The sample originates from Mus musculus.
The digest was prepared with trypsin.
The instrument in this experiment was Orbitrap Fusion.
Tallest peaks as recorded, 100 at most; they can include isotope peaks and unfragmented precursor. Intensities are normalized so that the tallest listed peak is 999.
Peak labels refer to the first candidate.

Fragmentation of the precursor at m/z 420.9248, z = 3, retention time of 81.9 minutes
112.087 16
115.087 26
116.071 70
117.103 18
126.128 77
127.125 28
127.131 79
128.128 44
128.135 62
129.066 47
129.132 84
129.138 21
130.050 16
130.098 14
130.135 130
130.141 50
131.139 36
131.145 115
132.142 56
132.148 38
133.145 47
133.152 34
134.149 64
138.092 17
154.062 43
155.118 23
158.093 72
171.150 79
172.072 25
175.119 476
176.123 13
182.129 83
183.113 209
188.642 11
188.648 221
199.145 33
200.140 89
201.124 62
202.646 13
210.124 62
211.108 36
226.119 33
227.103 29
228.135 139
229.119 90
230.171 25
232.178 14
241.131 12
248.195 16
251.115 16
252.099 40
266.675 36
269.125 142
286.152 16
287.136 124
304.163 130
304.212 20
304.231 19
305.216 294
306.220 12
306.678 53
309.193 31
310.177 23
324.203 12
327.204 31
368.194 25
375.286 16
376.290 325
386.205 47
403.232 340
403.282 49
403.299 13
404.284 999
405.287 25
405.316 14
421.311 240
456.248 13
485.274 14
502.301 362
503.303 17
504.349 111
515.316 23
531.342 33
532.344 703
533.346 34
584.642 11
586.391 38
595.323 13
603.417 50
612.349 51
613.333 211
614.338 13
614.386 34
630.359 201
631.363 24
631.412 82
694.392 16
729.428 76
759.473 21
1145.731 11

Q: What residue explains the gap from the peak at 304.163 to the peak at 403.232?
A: The residue mass of valine (V) is 99.068, which matches the gap of 99.069.

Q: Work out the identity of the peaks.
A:
imm. R-NH3: 112.087
reporter ion: 126.128
reporter ion: 127.125
reporter ion: 127.131
reporter ion: 128.128
reporter ion: 128.135
reporter ion: 129.132
reporter ion: 129.138
reporter ion: 130.135
reporter ion: 130.141
reporter ion: 131.139
reporter ion: 131.145
reporter ion: 132.142
reporter ion: 132.148
reporter ion: 133.145
reporter ion: 133.152
reporter ion: 134.149
y1-NH3: 158.093
VV-CO internal: 171.150
y1: 175.119
y1 M+1: 176.123
VV internal: 199.145
QV-CO internal: 200.140
VE-CO internal: 201.124
VE-H2O internal: 211.108
QV internal: 228.135
VE internal: 229.119
y2-H2O: 286.152
y2-NH3: 287.136
y2: 304.163
tag ion: 305.216
tag ion M+1: 306.220
y5-H2O++: 306.678
VQV internal: 327.204
a1: 376.290
y3-NH3: 386.205
y3: 403.232
b1: 404.284
b1 M+1: 405.287
QVVE internal: 456.248
y4-NH3: 485.274
y4: 502.301
y4 M+1: 503.303
a2: 504.349
b2-NH3: 515.316
b2: 532.344
b2 M+1: 533.346
a3: 603.417
y5-H2O: 612.349
y5-NH3: 613.333
y5-NH3 M+1: 614.338
b3-NH3: 614.386
y5: 630.359
y5 M+1: 631.363
b3: 631.412
y6: 729.428
b4: 759.473

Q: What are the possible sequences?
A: (tmtpro)-VQVQVVER - very strong

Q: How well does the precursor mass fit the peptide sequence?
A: The error is +0.3 ppm, given a calculated m/z of 420.9247.

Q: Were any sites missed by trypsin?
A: None were missed.

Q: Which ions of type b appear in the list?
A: b1, b2, b3 and b4.